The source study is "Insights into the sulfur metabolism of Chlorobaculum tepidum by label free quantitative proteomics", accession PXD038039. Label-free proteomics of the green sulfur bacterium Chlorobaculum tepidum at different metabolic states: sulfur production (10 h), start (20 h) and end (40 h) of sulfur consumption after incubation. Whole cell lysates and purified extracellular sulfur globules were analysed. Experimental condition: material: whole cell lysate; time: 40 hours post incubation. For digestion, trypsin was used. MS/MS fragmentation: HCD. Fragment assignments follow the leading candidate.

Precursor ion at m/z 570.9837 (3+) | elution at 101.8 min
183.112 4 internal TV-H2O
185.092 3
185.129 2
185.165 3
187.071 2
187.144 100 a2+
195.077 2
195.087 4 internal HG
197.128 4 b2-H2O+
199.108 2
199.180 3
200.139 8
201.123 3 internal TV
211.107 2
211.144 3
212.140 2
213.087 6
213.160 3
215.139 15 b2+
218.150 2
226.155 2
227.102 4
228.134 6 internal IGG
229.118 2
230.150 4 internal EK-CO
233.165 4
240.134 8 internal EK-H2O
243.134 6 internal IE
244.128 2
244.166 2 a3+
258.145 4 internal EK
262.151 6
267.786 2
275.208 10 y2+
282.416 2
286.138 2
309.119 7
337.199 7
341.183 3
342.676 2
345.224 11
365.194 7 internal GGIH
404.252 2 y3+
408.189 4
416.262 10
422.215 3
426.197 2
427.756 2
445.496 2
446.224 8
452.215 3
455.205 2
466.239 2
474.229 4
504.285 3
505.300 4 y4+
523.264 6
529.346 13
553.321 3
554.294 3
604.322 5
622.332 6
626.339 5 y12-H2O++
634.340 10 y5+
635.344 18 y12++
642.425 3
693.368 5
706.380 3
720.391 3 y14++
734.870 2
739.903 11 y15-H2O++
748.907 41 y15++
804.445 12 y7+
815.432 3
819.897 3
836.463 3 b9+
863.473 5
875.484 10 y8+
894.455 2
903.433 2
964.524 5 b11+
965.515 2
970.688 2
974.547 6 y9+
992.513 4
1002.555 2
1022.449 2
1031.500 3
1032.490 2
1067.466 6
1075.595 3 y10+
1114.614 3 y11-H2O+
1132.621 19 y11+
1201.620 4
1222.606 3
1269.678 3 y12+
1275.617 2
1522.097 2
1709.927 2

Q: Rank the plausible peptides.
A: {"TIGGIHGTVAGIETEKK": 0.99}

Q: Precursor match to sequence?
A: Computed m/z 570.9843, giving -1.1 ppm error.

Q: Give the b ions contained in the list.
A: b2, b9 and b11.

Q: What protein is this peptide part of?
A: Sec translocon accessory complex subunit YajC (CT0065, Q8KGA3), residues 66 to 82.